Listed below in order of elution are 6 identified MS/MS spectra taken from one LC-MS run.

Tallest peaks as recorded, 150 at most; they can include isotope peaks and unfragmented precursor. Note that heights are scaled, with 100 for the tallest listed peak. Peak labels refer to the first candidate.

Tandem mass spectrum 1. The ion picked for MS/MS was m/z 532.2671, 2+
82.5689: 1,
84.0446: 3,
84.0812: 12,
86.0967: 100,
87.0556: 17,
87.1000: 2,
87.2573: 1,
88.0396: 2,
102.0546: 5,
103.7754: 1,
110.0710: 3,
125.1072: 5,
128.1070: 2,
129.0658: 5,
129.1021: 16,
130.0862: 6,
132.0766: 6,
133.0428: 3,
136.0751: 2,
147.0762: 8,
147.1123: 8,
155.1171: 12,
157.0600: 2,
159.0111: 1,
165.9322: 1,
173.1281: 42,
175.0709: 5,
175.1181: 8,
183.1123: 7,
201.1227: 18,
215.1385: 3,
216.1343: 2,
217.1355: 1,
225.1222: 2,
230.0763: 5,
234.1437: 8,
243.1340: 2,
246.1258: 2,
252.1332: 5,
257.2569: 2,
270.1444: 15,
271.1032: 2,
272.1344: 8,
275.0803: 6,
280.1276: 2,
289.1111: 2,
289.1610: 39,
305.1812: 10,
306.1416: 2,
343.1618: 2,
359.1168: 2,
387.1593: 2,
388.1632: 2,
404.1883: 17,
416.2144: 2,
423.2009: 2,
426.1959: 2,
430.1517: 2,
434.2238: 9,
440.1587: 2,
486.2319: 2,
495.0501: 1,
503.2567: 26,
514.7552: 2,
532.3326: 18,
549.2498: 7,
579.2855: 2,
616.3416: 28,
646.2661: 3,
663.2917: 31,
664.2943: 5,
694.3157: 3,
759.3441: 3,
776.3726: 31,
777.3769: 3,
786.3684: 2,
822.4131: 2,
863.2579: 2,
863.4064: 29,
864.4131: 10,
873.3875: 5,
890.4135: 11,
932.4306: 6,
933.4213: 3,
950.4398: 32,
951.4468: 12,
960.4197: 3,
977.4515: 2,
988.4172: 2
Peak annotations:
84.0446  immonium E-18
84.0812  immonium K-17
86.0967  immonium L/I
87.0556  immonium N
87.1000  immonium L/I isotope
88.0396  immonium D
102.0546  immonium E
129.1021  y_1-18
130.0862  y_1-17
147.1123  y_1
173.1281  a_2
183.1123  b_2-18
201.1227  b_2
216.1343  y_2-18
230.0763  internal-ND
234.1437  y_2
270.1444  b_3-18
305.1812  y_3
343.1618  internal-IND
359.1168  internal-NDE
416.2144  y_4-18
423.2009  y_8-18^2+
434.2238  y_4
549.2498  y_5
646.2661  y_6-17
663.2917  y_6
664.2943  y_6 isotope
759.3441  b_7
776.3726  y_7
777.3769  y_7 isotope
863.4064  y_8
864.4131  y_8 isotope
932.4306  y_9-18
933.4213  y_9-17
950.4398  y_9
951.4468  y_9 isotope
Shortlist:
  LSSINDEASK | 0.99
Precursor error: +0.3 ppm; Share of listed intensity explained: 63%; Organism: Mytilus edulis; Residues the ladder does not order: none
Further peaks fit a co-eluting peptide: SSNC[+57.0215]LVDNR/2 at m/z 532.74, with b_2 175.0709, y_1 175.1181, b_3 289.1111, y_2 289.1610, y_3 404.1883, y_4 503.2567, y_5 616.3416, y_7 890.4135

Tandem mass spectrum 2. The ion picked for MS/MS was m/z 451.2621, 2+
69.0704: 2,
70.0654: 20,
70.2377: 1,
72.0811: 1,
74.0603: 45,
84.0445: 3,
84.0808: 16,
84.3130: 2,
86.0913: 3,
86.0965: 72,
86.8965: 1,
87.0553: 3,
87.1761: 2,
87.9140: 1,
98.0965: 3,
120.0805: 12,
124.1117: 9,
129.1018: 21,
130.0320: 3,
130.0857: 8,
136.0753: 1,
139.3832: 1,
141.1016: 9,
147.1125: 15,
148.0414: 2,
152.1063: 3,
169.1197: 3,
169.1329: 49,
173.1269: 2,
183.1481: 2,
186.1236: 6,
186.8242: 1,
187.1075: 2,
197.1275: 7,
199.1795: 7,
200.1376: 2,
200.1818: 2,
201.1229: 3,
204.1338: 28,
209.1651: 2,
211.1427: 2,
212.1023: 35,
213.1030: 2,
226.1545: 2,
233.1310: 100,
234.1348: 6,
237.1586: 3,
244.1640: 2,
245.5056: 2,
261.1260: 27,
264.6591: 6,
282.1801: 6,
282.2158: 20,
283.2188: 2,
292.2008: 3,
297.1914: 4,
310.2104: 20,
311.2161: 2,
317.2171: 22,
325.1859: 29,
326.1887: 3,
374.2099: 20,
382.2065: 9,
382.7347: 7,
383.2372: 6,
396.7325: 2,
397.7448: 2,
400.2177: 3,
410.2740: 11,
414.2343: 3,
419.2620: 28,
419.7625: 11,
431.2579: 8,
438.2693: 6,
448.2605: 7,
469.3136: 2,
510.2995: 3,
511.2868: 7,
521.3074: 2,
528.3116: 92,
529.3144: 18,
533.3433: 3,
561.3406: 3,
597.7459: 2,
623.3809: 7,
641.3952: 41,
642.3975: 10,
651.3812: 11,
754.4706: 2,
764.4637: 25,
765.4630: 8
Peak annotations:
70.0654  immonium P
84.0808  immonium K-17
86.0965  immonium L/I
87.0553  immonium N
129.1018  y_1-18
130.0857  y_1-17
147.1125  y_1
183.1481  internal-LP-28
186.1236  y_2-18
187.1075  y_2-17
197.1275  b_2-64
204.1338  y_2
211.1427  internal-LP
212.1023  internal-PN
213.1030  internal-PN isotope
233.1310  a_2
234.1348  a_2 isotope
261.1260  b_2
264.6591  y_5^2+
310.2104  b_3-64
311.2161  b_3-64 isotope
317.2171  y_3
325.1859  internal-LPN
326.1887  internal-LPN isotope
374.2099  b_3
382.2065  internal-PNIG
414.2343  y_4-17
419.2620  prec-64^2+
419.7625  prec-64^2+ isotope
431.2579  y_4
438.2693  internal-ILPN
511.2868  y_5-17
521.3074  b_5-64
528.3116  y_5
529.3144  y_5 isotope
641.3952  y_6
642.3975  y_6 isotope
754.4706  y_7
Shortlist:
  M[+15.9949]ILPNIGK | 0.99
Precursor error: -0.7 ppm; Share of listed intensity explained: 69%; Organism: Mytilus edulis; Residues the ladder does not order: none

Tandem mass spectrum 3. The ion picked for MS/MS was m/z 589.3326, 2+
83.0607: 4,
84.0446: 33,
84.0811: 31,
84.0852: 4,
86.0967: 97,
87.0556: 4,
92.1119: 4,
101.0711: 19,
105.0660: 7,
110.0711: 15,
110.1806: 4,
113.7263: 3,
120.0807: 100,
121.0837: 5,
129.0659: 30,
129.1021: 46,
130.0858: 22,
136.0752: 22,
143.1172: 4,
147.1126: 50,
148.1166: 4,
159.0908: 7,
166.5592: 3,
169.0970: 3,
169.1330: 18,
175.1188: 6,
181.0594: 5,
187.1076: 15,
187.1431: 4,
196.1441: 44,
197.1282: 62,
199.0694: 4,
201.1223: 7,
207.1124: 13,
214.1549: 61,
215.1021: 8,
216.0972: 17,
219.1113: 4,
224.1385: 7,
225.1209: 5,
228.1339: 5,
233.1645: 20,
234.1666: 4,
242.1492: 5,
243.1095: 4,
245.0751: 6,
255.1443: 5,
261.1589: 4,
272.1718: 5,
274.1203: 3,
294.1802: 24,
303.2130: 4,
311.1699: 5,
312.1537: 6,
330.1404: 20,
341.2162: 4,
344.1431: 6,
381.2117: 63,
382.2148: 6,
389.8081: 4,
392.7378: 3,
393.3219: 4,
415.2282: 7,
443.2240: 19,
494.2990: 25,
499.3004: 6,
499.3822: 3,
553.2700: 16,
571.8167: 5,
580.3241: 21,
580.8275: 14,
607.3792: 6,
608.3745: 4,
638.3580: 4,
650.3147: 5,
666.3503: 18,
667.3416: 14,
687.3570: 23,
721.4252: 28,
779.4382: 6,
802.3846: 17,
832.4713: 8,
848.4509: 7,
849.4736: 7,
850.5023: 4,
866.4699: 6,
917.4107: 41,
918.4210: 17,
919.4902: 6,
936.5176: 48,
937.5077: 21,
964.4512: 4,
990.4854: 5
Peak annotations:
84.0446  immonium Q-17
84.0811  immonium K-17
86.0967  immonium L/I
87.0556  immonium N
101.0711  a_1
120.0807  immonium F
121.0837  immonium F isotope
129.1021  y_1-18
130.0858  y_1-17
147.1126  y_1
148.1166  y_1 isotope
201.1223  internal-IS
214.1549  a_2
216.0972  internal-SQ
224.1385  b_2-18
225.1209  b_2-17
228.1339  internal-NL
242.1492  b_2
243.1095  internal-QN
294.1802  y_2
311.1699  b_3-18
312.1537  b_3-17
330.1404  internal-SQN
341.2162  internal-NLI
381.2117  y_3
382.2148  y_3 isotope
443.2240  internal-ISQN
494.2990  y_4
553.2700  b_5-18
580.3241  prec-18^2+
580.8275  prec-18^2+ isotope
607.3792  y_5
666.3503  b_6-18
667.3416  b_6-17
721.4252  y_6
779.4382  b_7-18
849.4736  y_7
866.4699  b_8-18
919.4902  y_8-17
936.5176  y_8
Shortlist:
  QISQNLISFK | 0.99
Precursor error: +0.3 ppm; Share of listed intensity explained: 62%; Organism: Mytilus edulis; Residues the ladder does not order: Q1-I2

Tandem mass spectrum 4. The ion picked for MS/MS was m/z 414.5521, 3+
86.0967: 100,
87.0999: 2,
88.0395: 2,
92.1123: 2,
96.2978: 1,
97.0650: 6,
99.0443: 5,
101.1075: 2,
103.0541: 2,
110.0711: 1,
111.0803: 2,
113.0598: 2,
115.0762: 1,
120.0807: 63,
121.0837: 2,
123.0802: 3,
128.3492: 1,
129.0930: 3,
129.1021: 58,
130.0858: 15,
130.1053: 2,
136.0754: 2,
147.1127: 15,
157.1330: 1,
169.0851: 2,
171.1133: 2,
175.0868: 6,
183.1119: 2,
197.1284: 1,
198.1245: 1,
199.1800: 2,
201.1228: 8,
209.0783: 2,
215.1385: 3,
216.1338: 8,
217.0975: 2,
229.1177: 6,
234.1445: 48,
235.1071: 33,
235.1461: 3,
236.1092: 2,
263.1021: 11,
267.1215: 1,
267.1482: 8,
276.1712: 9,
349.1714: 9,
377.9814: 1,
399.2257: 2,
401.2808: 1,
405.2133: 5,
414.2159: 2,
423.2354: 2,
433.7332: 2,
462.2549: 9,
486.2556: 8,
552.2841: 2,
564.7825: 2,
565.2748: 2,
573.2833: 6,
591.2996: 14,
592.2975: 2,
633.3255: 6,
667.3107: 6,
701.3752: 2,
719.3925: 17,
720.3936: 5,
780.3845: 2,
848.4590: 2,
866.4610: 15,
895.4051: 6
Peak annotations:
86.0967  immonium L/I
87.0999  immonium L/I isotope
88.0395  immonium D
101.1075  immonium K
120.0807  immonium F
121.0837  immonium F isotope
129.1021  y_1-18
130.0858  y_1-17
130.1053  y_1-18 isotope
147.1127  y_1
175.0868  y_3^2+
201.1228  a_2
216.1338  y_2-18
229.1177  b_2
234.1445  y_2
235.1071  internal-DF-28
235.1461  y_2 isotope
236.1092  internal-DF-28 isotope
263.1021  internal-DF
276.1712  internal-FK
349.1714  y_3
405.2133  internal-FKE
423.2354  internal-FFK
433.7332  y_7^2+
462.2549  y_4
486.2556  internal-KEID
552.2841  internal-FFKE
564.7825  y_9^2+
573.2833  y_5-18
591.2996  y_5
592.2975  y_5 isotope
701.3752  y_6-18
719.3925  y_6
720.3936  y_6 isotope
780.3845  b_6
866.4610  y_7
Shortlist:
  IDFFKEIDSK | 0.99
Precursor error: +0.4 ppm; Share of listed intensity explained: 85%; Organism: Mytilus edulis; Residues the ladder does not order: none

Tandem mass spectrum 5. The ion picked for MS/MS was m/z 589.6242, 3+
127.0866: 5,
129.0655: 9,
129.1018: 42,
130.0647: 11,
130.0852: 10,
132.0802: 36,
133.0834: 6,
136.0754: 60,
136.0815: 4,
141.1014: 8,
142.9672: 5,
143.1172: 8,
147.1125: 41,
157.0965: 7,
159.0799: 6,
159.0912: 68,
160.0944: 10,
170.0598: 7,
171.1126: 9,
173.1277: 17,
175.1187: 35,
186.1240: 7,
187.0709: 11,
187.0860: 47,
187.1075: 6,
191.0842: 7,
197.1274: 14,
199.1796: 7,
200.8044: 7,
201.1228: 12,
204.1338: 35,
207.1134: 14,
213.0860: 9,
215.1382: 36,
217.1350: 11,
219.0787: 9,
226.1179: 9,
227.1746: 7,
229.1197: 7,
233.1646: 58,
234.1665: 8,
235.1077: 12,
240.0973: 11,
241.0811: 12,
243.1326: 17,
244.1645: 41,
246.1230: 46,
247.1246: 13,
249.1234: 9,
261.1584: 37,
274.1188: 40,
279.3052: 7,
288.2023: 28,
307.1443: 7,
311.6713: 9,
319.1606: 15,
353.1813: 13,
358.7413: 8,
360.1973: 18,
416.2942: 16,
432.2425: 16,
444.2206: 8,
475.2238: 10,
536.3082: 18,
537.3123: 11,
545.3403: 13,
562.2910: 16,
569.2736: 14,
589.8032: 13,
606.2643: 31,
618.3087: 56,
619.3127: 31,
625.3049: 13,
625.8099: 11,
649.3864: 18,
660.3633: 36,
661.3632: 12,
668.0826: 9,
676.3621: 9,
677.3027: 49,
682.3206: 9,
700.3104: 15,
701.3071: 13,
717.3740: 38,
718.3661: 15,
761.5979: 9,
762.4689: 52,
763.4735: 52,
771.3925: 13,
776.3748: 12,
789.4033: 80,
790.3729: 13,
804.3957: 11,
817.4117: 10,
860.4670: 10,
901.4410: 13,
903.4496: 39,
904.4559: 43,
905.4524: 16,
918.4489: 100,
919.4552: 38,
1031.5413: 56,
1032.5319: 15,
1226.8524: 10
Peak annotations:
129.1018  y_1-18
130.0852  y_1-17
147.1125  y_1
240.0973  b_2-18
241.0811  b_2-17
353.1813  b_3-18
416.2942  y_3
545.3403  y_4
625.3049  y_10^2+
625.8099  y_10^2+ isotope
660.3633  y_5
661.3632  y_5 isotope
771.3925  y_6-18
789.4033  y_6
901.4410  y_7-17
918.4489  y_7
919.4552  y_7 isotope
1031.5413  y_8
Shortlist:
  QELFSMLEEDELRK | 0.99
Precursor error: -2.8 ppm; Share of listed intensity explained: 25%; Organism: Mytilus edulis; Residues the ladder does not order: Q1-F4, S5-M6, L12-R13

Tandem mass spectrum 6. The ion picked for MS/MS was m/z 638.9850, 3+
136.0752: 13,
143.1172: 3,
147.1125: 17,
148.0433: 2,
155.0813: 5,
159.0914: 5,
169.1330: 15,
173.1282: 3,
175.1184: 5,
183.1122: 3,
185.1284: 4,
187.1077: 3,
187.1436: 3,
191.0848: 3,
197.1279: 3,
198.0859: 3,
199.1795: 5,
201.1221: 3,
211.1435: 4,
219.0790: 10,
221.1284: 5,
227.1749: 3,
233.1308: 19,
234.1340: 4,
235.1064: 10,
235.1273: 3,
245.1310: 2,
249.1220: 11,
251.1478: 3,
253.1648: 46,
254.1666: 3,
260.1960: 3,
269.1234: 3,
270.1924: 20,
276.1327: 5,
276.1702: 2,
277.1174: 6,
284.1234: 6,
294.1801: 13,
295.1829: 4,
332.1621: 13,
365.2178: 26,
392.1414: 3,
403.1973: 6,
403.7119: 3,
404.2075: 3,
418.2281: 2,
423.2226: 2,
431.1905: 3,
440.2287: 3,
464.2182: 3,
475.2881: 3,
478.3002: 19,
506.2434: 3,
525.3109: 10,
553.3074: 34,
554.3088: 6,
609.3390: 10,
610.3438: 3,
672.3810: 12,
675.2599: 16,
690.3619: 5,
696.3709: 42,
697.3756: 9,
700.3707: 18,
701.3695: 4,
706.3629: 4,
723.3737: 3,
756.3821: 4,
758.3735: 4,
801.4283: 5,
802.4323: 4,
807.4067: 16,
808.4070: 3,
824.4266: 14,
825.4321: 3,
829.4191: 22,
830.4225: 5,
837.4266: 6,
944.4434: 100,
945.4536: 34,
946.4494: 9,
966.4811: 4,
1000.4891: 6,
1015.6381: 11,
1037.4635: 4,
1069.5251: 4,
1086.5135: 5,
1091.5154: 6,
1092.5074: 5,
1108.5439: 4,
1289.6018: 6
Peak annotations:
147.1125  y_1
155.0813  internal-PG
175.1184  b_3-18^2+
183.1122  y_3^2+
185.1284  internal-IA
191.0848  internal-SM-28
219.0790  internal-SM
245.1310  internal-MI
249.1220  internal-EF-28
253.1648  b_2-17
254.1666  b_2-17 isotope
270.1924  b_2
276.1327  internal-FQ
276.1702  y_2-18
277.1174  internal-EF
284.1234  internal-PGE
294.1801  y_2
295.1829  y_2 isotope
332.1621  internal-SMI
365.2178  y_3
392.1414  internal-FED
403.1973  internal-SMIA
403.7119  y_7-18^2+
404.2075  y_7-17^2+
431.1905  internal-PGEF
464.2182  b_8-17^2+
478.3002  y_4
525.3109  a_5
553.3074  b_5
554.3088  b_5 isotope
609.3390  y_5
610.3438  y_5 isotope
672.3810  a_6
675.2599  internal-PGEFED
696.3709  y_6
697.3756  y_6 isotope
700.3707  b_6
701.3695  b_6 isotope
807.4067  y_7-17
808.4070  y_7-17 isotope
824.4266  y_7
825.4321  y_7 isotope
829.4191  b_7
830.4225  b_7 isotope
944.4434  b_8
945.4536  b_8 isotope
946.4494  b_8 2nd isotope
1086.5135  y_9
1091.5154  b_9
Shortlist:
  LRPGEFEDFQSMIAFK | 0.99
Precursor error: -0.7 ppm; Share of listed intensity explained: 75%; Residues the ladder does not order: L1-R2, P3-E5

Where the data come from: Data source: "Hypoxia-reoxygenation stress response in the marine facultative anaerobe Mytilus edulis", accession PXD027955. The sample was sourced from Mytilus edulis. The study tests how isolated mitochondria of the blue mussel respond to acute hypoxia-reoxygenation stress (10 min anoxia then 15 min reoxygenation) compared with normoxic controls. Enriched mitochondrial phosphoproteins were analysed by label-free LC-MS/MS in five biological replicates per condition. Digested with trypsin. The data come from Q Exactive.